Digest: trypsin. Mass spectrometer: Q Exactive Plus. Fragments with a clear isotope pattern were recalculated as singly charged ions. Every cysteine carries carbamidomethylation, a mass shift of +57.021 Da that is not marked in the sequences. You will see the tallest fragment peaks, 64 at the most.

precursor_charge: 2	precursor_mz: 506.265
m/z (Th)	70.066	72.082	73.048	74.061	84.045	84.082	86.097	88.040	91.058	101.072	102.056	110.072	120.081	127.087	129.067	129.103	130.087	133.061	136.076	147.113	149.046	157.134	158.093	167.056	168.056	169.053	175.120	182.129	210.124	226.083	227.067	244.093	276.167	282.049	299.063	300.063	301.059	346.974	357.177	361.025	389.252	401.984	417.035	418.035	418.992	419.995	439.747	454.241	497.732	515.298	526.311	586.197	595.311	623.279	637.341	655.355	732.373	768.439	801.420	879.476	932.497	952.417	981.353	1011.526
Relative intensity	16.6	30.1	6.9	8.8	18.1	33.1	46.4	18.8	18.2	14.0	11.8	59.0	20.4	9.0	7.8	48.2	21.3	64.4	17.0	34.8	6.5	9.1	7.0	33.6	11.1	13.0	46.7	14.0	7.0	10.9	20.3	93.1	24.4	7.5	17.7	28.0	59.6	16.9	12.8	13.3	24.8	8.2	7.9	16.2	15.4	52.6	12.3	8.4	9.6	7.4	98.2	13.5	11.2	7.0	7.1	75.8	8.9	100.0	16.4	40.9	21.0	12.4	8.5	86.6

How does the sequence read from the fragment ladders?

Precursor (2+) at m/z 506.265: neutral mass 1010.515 Da.

y series, read from the C-terminus, beginning at water plus a proton (19.018):
y1 175.120: +156.102 = R
y2 276.167: +101.047 = T
y3 389.252: +113.085 = L/I
y4 526.311: +137.059 = H
y5 655.355: +129.044 = E
y6 768.439: +113.084 = L/I
From the end of the y ladder to the whole peptide (MH+): 243.08 = a gap (could be D + Q, or E + N, or G + W, in either order)

b ions: N-terminus first, starting mass one proton (1.007):
b2 244.093: +243.086 = a gap (could be D + Q, or E + N, or G + W, in either order)
b3 357.177: +113.084 = L/I
b5 623.279: +266.102 = a gap (could be E + H, in either order)
Interval from the last b ion to the full peptide (MH+ less H2O): 370.23 = residues not identified by this step

What the steps support is <gap 243.086>LEHLTR; they leave the rest open. L = Leu or Ile.

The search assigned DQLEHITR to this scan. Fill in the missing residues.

- DQ: calculated 243.086, observed 243.086
The peptide's calculated mass is 1010.515 Da.

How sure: 0.99
Fragment matches: 74.06 (T immonium), 84.05 (E-18 immonium), 86.10 (L/I immonium), 88.04 (a1), 101.07 (Q immonium), 102.06 (E immonium), 110.07 (H immonium), 158.09 (y1-17), 175.12 (y1), 226.08 (b2-18), 227.07 (b2-17), 244.09 (b2), 276.17 (y2), 357.18 (b3), 389.25 (y3), 439.75 (y7-18^2), 526.31 (y4), 623.28 (b5), 637.34 (y5-18), 655.36 (y5), 768.44 (y6), 879.48 (y7-17), 1011.53 (parent)